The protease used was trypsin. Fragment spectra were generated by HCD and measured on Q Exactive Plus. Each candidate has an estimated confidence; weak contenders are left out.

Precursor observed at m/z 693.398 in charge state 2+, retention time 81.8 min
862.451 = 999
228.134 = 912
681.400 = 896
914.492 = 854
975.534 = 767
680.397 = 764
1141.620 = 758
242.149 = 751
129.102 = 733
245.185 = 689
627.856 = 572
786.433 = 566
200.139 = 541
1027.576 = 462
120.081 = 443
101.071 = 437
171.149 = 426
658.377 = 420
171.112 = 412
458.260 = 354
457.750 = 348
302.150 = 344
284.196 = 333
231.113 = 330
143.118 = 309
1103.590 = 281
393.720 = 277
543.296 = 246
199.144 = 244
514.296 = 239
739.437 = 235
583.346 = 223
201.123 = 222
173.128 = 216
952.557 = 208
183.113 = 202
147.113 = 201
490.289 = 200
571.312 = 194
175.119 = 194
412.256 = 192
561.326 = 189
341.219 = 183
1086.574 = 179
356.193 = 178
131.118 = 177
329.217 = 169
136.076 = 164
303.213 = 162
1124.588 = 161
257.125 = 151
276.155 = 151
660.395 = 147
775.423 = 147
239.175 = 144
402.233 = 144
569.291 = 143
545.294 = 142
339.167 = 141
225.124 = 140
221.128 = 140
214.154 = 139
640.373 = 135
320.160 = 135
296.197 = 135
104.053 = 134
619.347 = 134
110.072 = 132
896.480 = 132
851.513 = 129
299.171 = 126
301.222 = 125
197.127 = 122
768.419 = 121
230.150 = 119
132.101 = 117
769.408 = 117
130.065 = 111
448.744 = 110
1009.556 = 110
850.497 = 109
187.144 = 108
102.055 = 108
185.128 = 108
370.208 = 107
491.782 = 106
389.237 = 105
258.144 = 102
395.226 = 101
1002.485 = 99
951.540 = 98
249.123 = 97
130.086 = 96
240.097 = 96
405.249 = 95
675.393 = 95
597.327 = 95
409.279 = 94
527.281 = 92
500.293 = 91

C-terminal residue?
Leucine or isoleucine, symbol L/I.

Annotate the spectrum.
| m/z | ion |
|---|---|
| 132.101 | y1 |
| 245.185 | y2 |
| 230.150 | b2 |
| 329.217 | b3 |
| 458.260 | b4 |
| 545.294 | b5 |
| 658.377 | b6 |
| 786.433 | b7 |
| 393.720 | b7++ |
| 914.492 | b8 |
| 457.750 | b8++ |
| 1027.576 | b9 |
| 514.296 | b9++ |
| 1141.620 | b10 |
| 571.312 | b10++ |
| 627.856 | b11++ |
| 341.219 | y3-H2O |
| 583.346 | y5-NH3 |
| 527.281 | b5-H2O |
| 768.419 | b7-H2O |
| 769.408 | b7-NH3 |
| 896.480 | b8-H2O |
| 448.744 | b8-H2O++ |
| 1124.588 | b10-NH3 |
| 619.347 | b11-NH3++ |
| 301.222 | a3 |
| 356.193 | int(QLN) |
| 370.208 | int(LQQ) |
| 101.071 | Q immonium |
| 102.055 | E immonium |

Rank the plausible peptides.
KTVESLQQLNLL
Estimated confidence: 0.90

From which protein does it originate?
3-beta hydroxysteroid dehydrogenase/isomerase domain-containing protein (AXG93_3105s1020, A0A176WLS5), residues 329 to 340.

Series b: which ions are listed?
b2, b3, b4, b5, b6, b7, b8, b9, b10 and b11.

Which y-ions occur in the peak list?
y1 and y2.

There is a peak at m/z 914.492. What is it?
The peak at m/z 914.492 is the ion b8, which here means the first 8 residues (KTVESLQQ), charge 1+.